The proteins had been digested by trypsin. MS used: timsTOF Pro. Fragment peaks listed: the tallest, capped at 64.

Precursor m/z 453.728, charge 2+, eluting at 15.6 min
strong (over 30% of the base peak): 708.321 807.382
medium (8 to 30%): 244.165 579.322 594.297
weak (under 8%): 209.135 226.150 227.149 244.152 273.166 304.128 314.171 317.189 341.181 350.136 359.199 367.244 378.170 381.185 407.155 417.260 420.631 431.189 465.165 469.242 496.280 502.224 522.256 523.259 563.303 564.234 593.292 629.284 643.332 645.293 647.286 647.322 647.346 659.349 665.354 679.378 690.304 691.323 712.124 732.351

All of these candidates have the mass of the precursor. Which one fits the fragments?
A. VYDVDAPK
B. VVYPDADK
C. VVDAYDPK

C. b and y ions matched to peaks: 3 for A, 2 for B and 6 for C.

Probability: 90%
Ion assignments: 708.321 [y6], 807.382 [y7], 244.165 [y2], 593.292 [y5], 314.171 [b3], 690.304 [y6-H2O], 350.136 [int DAY], 341.181 [y3-H2O], 522.256 [y4], 645.293 [b6-H2O]